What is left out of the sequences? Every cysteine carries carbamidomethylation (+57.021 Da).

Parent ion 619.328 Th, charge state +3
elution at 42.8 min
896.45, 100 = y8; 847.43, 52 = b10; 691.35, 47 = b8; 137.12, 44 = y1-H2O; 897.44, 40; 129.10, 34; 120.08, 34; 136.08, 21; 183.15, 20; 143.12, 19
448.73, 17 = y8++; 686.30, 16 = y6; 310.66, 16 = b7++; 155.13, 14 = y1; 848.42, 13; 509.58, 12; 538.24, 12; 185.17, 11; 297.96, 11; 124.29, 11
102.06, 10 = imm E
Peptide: HVSPAGAAVGIPLSEDEAK[Label:13C(6)15N(2)]
Certainty: 0.90
Calculated mass: 1854.9567 Da; Matched intensity: 57%; Cleavages seen: 6 of 18; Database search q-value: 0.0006; Protein: Bifunctional purine biosynthesis protein ATIC (ATIC, P31939); Location: 267-285; Stretches of unproven order: H1-A7, V9-G10, P12-L13, S14-A18

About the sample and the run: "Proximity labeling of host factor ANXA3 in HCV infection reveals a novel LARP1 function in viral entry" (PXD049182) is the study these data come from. SILAC-labeled Huh7.5 cells, biotin labeling, streptavidin pull-down of mixed light/heavy lysates, SDS-PAGE and in-gel trypsin digestion; nanoAcquity C18 60 min gradient, Q Exactive DDA top15 HCD. Conditions of this sample: organism: Homo sapiens; hepatitis C virus; strain: Huh7.5; material: cell lysate streptavidin pull-down; extract: biotinylated proteins, streptavidin enrichment, in-gel trypsin digest. The protease here was trypsin. Fragmentation: HCD; instrument: Q Exactive.